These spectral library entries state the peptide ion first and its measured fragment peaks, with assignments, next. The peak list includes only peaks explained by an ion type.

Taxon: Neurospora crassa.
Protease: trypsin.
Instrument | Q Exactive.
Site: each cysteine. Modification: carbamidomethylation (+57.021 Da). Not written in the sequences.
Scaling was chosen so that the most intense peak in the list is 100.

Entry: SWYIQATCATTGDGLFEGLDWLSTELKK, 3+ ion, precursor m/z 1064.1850
101.07 5% Imm-Q
120.08 14% Imm-F
129.10 16% y1-H2O
130.09 3% y1-NH3
133.04 3% Imm-C(cam)
136.08 29% Imm-Y
147.11 4% y1
155.08 3% internal-AT-H2O
159.09 11% Imm-W
173.09 3% internal-AT
200.10 4% internal-QA
201.12 3% internal-LS
232.07 4% internal-CA
242.15 6% internal-IQ
242.19 4% internal-LK
246.12 40% a2
249.16 16% internal-YI-CO
261.16 4% internal-LF
262.09 4% internal-TC
274.12 100% b2
275.21 7% y2
277.15 6% internal-YI
283.14 4% internal-QAT-H2O
301.15 2% internal-QAT
313.19 3% internal-IQA
315.11 5% internal-ATC-H2O
318.13 3% internal-STE
333.12 8% internal-ATC
388.29 4% y3
405.21 6% internal-YIQ
437.18 36% b3
517.33 3% y4
550.26 4% b4
618.39 4% y5
705.42 12% y6
818.50 9% y7
1004.58 9% y8
1119.61 6% y9
1289.71 8% y11
1418.76 4% y12
1565.82 6% y13
Reliability: 99%